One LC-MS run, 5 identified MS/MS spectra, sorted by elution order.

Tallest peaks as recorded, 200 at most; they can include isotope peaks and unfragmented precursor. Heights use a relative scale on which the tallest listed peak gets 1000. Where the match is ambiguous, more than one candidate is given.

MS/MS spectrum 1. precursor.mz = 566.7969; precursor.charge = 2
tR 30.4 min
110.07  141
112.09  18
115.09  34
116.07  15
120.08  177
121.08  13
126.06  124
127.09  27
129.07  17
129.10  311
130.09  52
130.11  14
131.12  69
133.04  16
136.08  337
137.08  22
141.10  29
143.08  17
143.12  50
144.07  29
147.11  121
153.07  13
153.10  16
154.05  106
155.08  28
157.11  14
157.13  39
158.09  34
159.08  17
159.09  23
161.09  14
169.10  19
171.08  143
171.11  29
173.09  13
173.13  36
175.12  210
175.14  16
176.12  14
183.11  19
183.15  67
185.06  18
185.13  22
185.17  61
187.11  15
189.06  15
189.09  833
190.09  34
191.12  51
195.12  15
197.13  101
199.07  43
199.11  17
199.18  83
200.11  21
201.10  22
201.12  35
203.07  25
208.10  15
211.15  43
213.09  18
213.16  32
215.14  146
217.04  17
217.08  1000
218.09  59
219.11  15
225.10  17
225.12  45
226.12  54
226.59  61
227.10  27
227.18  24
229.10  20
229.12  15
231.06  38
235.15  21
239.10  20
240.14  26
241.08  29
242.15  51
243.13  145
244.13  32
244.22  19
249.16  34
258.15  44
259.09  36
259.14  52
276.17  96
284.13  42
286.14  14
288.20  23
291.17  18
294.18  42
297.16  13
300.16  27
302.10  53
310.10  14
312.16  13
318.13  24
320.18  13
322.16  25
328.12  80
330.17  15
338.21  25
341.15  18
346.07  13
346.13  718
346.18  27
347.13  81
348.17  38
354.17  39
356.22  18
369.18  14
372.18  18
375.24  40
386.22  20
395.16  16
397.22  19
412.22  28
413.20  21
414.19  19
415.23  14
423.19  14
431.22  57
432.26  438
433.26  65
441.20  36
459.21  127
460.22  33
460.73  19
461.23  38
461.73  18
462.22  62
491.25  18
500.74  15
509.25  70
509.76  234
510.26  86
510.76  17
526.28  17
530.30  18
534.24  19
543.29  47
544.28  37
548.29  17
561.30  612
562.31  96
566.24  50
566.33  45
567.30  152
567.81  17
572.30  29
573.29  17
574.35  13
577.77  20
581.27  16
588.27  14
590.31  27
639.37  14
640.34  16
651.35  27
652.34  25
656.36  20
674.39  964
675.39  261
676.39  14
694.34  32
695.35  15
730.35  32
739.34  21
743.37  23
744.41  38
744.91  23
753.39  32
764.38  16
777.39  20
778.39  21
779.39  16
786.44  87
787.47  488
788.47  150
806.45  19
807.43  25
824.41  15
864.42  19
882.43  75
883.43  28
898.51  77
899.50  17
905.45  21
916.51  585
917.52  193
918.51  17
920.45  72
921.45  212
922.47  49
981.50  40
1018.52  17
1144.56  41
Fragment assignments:
| m/z | ion |
|---|---|
| 175.12 | y1 |
| 276.17 | y2 |
| 375.24 | y3 |
| 432.26 | y4 |
| 561.30 | y5 |
| 674.39 | y6 |
| 787.47 | y7 |
| 916.51 | y8 |
| 217.08 | b2 |
| 346.13 | b3 |
| 459.21 | b4 |
| 572.30 | b5 |
| 157.11 | y1-18 |
| 158.09 | y1-17 |
| 259.14 | y2-17 |
| 415.23 | y4-17 |
| 543.29 | y5-18 |
| 898.51 | y8-18 |
| 199.07 | b2-18 |
| 328.12 | b3-18 |
| 441.20 | b4-18 |
| 189.09 | a2 |
| 318.13 | a3 |
| 431.22 | a4 |
| 173.13 | VT-28 internal |
| 183.11 | VT-18 internal |
| 199.18 | IL-28 internal |
| 201.12 | VT internal |
| 215.14 | EI-28 internal |
| 225.12 | EI-18 internal |
| 227.18 | IL internal |
| 241.08 | EE-18 internal |
| 243.13 | EI internal |
| 259.09 | EE internal |
| 300.16 | LEG internal |
| 338.21 | EIL-18 internal |
| 354.17 | EEI-18 internal |
| 356.22 | EIL internal |
| 372.18 | EEI internal |
| 112.09 | Imm-R-17 |
| 176.12 | y1 13C |
| 190.09 | a2 13C |
| 218.09 | b2 13C |
| 347.13 | b3 13C |
| 433.26 | y4 13C |
| 460.22 | b4 13C |
| 562.31 | y5 13C |
| 675.39 | y6 13C |
| 676.39 | y6 13C2 |
| 788.47 | y7 13C |
| 917.52 | y8 13C |
Potential peptides:
- SEEILEGVTR [very high]

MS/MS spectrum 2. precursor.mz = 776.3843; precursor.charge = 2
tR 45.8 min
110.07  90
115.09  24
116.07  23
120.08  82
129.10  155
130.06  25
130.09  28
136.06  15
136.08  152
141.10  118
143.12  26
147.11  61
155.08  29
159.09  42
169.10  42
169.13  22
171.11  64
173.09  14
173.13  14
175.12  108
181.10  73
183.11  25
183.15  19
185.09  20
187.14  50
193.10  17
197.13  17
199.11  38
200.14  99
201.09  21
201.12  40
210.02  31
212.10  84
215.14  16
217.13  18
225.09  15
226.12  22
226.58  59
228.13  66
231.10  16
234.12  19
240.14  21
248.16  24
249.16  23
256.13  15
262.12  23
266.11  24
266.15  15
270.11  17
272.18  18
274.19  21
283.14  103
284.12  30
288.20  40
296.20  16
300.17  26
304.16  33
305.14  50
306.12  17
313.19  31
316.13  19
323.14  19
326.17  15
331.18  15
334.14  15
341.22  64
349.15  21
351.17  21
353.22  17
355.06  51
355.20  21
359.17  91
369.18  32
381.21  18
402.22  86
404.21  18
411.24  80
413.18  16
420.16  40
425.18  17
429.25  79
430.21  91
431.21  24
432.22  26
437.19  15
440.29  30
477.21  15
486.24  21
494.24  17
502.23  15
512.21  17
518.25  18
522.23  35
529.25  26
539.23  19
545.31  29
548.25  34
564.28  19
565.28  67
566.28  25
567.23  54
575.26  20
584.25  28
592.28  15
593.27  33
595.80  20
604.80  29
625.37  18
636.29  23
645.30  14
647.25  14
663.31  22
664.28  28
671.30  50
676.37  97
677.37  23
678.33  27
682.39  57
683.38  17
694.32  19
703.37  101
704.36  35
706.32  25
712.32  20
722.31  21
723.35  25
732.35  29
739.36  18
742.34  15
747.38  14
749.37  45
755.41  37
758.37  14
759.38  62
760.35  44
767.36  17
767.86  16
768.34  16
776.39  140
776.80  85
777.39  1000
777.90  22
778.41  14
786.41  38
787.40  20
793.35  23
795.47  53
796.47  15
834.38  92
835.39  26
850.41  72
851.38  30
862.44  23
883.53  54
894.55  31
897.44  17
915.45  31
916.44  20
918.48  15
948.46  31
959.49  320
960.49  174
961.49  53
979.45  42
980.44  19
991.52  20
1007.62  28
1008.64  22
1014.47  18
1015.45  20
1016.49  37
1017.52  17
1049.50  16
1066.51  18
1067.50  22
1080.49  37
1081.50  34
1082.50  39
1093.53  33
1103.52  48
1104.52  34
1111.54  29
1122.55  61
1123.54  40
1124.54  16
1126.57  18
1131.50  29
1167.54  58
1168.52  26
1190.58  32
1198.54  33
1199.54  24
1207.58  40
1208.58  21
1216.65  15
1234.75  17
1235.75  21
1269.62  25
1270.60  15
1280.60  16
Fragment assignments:
| m/z | ion |
|---|---|
| 147.11 | y1 |
| 248.16 | y2 |
| 676.37 | y6 |
| 862.44 | y8 |
| 959.49 | y9 |
| 1122.55 | y10 |
| 1269.62 | y11 |
| 169.10 | b2 |
| 283.14 | b3 |
| 430.21 | b4 |
| 593.27 | b5 |
| 129.10 | y1-18 |
| 130.09 | y1-17 |
| 787.40 | y7-18 |
| 732.35 | y13-17(2+) |
| 266.11 | b3-17 |
| 413.18 | b4-17 |
| 575.26 | b5-18 |
| 141.10 | a2 |
| 402.22 | a4 |
| 565.28 | a5 |
| 767.36 | parent-18(2+) |
| 284.12 | PGE internal |
| 316.13 | PMS internal |
| 359.17 | PNF internal |
| 120.08 | Imm-F |
| 136.08 | Imm-Y |
| 566.28 | a5 13C |
| 677.37 | y6 13C |
| 767.86 | parent-18(2+) 13C |
| 960.49 | y9 13C |
| 961.49 | y9 13C2 |
Potential peptides:
- APNFYPGEPMSLTK [very high]

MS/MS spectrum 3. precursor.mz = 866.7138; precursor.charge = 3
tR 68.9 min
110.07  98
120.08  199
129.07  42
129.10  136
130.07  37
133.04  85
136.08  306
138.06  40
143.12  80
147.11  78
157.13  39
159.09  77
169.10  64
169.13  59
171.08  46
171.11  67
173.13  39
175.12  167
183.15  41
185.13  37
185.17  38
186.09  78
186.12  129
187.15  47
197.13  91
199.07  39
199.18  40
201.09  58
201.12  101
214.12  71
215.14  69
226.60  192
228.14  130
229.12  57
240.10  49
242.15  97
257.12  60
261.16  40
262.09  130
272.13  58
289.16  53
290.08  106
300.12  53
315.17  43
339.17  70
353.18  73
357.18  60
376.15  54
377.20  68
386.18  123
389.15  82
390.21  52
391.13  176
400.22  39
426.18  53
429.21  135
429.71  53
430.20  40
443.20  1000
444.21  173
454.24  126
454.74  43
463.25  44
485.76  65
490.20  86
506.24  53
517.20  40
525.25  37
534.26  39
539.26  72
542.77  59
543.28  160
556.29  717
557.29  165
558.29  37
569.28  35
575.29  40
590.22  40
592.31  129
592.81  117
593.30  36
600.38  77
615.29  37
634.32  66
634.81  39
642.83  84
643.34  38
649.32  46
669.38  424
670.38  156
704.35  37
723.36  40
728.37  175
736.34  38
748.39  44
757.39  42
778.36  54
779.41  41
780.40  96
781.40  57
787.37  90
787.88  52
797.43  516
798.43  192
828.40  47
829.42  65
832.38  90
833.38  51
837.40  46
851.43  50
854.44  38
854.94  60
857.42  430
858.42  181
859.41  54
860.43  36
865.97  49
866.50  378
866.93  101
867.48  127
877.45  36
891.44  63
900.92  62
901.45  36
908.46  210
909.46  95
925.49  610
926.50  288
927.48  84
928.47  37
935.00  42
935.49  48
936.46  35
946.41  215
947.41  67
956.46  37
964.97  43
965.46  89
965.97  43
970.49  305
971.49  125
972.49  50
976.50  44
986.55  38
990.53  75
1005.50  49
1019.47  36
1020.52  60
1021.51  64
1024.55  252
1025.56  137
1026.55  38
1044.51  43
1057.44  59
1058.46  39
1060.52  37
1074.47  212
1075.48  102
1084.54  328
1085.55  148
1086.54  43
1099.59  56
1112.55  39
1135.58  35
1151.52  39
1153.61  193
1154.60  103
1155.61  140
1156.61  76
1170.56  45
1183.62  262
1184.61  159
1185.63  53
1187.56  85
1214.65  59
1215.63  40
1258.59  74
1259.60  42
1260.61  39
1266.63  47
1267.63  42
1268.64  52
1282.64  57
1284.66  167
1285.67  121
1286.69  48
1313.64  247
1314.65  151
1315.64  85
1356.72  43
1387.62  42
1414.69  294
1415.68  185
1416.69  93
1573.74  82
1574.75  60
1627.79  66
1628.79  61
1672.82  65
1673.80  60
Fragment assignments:
| m/z | ion |
|---|---|
| 175.12 | y1 |
| 377.20 | y3 |
| 506.24 | y4 |
| 946.41 | y7 |
| 1074.47 | y8 |
| 1187.56 | y9 |
| 1258.59 | y10 |
| 391.13 | b4 |
| 590.22 | b6 |
| 1057.44 | y8-17 |
| 136.08 | Imm-Y |
| 947.41 | y7 13C |
| 1075.48 | y8 13C |
| 1259.60 | y10 13C |
Potential peptides:
- DGMSAQSEGNYAEALQNYYEAMR [high]

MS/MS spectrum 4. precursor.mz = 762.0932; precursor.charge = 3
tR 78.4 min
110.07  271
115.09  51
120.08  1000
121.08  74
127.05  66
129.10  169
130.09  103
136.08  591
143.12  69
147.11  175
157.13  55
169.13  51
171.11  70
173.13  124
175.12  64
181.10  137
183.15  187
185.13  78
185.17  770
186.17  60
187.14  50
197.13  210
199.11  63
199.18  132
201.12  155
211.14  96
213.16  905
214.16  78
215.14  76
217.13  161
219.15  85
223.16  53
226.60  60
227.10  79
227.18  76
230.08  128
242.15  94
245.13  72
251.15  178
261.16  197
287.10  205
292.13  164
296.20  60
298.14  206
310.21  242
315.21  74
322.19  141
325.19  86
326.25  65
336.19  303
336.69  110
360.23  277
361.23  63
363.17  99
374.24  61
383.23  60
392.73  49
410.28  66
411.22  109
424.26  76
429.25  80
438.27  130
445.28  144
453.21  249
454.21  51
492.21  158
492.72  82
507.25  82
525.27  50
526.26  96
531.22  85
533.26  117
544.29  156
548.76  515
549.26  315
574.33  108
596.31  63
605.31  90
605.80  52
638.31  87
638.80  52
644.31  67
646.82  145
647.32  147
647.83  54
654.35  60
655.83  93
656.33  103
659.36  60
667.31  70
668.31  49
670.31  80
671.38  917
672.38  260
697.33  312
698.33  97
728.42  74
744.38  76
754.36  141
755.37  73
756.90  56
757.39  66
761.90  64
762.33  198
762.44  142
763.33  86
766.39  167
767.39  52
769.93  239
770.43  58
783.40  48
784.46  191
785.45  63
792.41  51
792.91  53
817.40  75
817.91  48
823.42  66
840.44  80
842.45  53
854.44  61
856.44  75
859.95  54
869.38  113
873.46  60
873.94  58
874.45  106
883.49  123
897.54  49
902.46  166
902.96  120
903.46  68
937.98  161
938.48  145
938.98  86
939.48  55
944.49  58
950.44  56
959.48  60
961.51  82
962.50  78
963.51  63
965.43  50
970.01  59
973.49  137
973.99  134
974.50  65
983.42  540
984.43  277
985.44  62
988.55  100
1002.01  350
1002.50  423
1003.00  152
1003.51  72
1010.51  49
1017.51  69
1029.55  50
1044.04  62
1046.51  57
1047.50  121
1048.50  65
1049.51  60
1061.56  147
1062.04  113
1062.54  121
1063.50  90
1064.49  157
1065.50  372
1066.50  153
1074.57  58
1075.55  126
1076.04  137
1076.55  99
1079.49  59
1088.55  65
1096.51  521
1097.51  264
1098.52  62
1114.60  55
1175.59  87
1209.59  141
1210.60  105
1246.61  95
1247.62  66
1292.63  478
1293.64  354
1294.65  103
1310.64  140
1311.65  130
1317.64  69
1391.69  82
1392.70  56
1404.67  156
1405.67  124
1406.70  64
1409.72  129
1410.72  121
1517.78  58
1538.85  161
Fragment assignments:
| m/z | ion |
|---|---|
| 147.11 | y1 |
| 533.26 | y4 |
| 670.31 | y5 |
| 783.40 | y6 |
| 854.44 | y7 |
| 1017.51 | y8 |
| 1088.55 | y9 |
| 1246.61 | y11 |
| 1317.64 | y12 |
| 1404.67 | y13 |
| 1517.78 | y14 |
| 944.49 | y18(2+) |
| 213.16 | b2 |
| 326.25 | b3 |
| 129.10 | y1-18 |
| 130.09 | y1-17 |
| 185.17 | a2 |
| 110.07 | Imm-H |
| 136.08 | Imm-Y |
| 186.17 | a2 13C |
| 214.16 | b2 13C |
| 1247.62 | y11 13C |
| 1405.67 | y13 13C |
Potential peptides:
- LVLAGLSLISAASAYALHEQEK [high]

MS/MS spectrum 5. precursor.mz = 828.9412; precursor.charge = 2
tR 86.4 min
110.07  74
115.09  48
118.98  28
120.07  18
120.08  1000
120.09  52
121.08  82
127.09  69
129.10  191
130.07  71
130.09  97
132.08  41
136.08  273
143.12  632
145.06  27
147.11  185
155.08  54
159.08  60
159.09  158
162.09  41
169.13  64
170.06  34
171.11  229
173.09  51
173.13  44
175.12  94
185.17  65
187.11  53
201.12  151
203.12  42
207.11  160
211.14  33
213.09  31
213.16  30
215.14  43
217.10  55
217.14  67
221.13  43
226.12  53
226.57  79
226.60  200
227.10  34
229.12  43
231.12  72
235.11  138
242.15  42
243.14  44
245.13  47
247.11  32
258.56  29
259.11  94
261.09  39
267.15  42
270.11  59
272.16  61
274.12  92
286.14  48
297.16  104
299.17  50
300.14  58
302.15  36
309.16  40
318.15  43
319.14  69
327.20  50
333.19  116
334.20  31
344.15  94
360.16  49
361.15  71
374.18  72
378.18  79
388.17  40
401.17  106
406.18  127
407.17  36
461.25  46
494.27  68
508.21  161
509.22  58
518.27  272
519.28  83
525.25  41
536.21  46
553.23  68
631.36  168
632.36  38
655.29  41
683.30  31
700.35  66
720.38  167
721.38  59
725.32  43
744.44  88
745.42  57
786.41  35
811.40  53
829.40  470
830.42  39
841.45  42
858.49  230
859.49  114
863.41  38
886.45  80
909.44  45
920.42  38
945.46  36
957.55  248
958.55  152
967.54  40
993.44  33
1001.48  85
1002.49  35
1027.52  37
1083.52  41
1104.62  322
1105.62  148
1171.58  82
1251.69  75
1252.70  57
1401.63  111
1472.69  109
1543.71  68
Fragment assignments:
| m/z | ion |
|---|---|
| 147.11 | y1 |
| 333.19 | y2 |
| 461.25 | y3 |
| 518.27 | y4 |
| 631.36 | y5 |
| 744.44 | y6 |
| 858.49 | y7 |
| 957.55 | y8 |
| 1104.62 | y9 |
| 1251.69 | y10 |
| 235.11 | b2 |
| 406.18 | b4 |
| 129.10 | y1-18 |
| 130.09 | y1-17 |
| 217.10 | b2-18 |
| 274.12 | b3-18 |
| 388.17 | b4-18 |
| 536.21 | b5-17 |
| 207.11 | a2 |
| 378.18 | a4 |
| 259.11 | SGN internal |
| 299.17 | LGQ internal |
| 319.14 | GNF internal |
| 327.20 | VNL internal |
| 120.08 | Imm-F |
| 159.09 | Imm-W |
| 121.08 | Imm-F 13C |
| 334.20 | y2 13C |
| 519.28 | y4 13C |
| 632.36 | y5 13C |
| 859.49 | y7 13C |
| 958.55 | y8 13C |
| 1105.62 | y9 13C |
Potential peptides:
- FSGNFFVNLLGQWK [high]
Looks chimeric with: GIDDIMVSLAANDGIDWFDYKK (3+), giving b2 171.11, b4 401.17, y6 886.45, y7 1001.48, y9 1171.58

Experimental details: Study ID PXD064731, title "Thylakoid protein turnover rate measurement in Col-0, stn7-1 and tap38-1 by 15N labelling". Sampled organism(s): Arabidopsis thaliana. The study asks how state transitions affect thylakoid protein turnover in Arabidopsis. In vivo 15N labelling was used to measure turnover rates in wild type Col-0 and in stn7-1 and tap38-1 knockout mutants, which are locked in State I and State II respectively. Only two wild-type runs, at labelling time points T0 and T1, are present here. Conditions of this sample: strain: Col-0; genotype: wild type; treatment: 15N metabolic labelling. The protease used was trypsin. Acquisition details: instrument Orbitrap Exploris 240, fragmentation HCD.